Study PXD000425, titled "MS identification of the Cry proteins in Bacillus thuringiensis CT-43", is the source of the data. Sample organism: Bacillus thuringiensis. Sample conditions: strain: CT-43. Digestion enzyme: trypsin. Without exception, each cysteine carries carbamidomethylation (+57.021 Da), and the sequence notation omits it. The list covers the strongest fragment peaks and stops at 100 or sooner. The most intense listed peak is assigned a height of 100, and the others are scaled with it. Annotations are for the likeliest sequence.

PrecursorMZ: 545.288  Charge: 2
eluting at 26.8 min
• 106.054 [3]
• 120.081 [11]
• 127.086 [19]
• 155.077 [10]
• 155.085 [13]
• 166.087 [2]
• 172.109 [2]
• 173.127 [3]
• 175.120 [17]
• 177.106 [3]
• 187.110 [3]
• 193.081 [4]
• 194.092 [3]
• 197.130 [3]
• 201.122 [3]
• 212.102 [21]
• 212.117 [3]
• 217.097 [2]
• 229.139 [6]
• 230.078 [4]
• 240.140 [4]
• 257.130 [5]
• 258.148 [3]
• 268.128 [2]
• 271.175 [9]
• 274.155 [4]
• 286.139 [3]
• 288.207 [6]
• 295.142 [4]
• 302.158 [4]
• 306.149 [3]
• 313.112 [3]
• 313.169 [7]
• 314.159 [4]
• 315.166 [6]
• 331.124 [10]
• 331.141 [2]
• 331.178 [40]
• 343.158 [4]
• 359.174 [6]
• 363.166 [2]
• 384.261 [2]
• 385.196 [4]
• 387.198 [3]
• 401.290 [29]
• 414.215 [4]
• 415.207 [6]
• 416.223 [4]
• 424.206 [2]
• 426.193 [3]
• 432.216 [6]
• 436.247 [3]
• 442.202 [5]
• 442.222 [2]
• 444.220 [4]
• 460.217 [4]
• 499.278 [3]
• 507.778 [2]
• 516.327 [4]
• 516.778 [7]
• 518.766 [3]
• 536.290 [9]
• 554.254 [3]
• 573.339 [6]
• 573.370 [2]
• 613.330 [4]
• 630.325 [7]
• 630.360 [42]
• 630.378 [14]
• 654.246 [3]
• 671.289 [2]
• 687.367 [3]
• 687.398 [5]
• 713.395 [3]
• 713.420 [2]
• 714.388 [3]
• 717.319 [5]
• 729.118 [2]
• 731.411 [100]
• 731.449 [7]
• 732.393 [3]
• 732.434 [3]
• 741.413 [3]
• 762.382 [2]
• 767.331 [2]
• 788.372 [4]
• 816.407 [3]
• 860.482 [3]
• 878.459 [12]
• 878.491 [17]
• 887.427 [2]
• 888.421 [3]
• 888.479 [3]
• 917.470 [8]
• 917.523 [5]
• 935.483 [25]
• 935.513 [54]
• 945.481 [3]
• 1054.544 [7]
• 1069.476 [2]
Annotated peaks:
y7 731.411
y6 630.360
a4 331.178
y3 401.290
y9 935.483
b3 212.102
a2 127.086
y1 175.120
b2 155.085
y8 878.459
imm(F) 120.081
y2-NH3 271.175
precursor-H2O 2+ 536.290
y9-H2O 917.470
y10 2+ 516.778
b4 359.174
y2 288.207
y5 573.339
b5-H2O 442.202
y6-NH3 613.330
b5 460.217
y4 516.327
internal-GGD 230.078
internal-GDI 286.139
y7-NH3 714.388
y8-H2O 860.482
y4-NH3 499.278
internal-GFT 306.149
b3-H2O 194.092
y7-H2O 713.395
internal-GFTG 363.166
y3-NH3 384.261
b8-H2O 671.289
y10-H2O 2+ 507.778
Candidates, best first:
- GPGFTGGDILR - tentative
- GPGFTGGDIIR - tentative
- GPGFTGGDLLR - speculative
These differ only by I and L, which have the same mass.
Observed mass: 1088.561 Da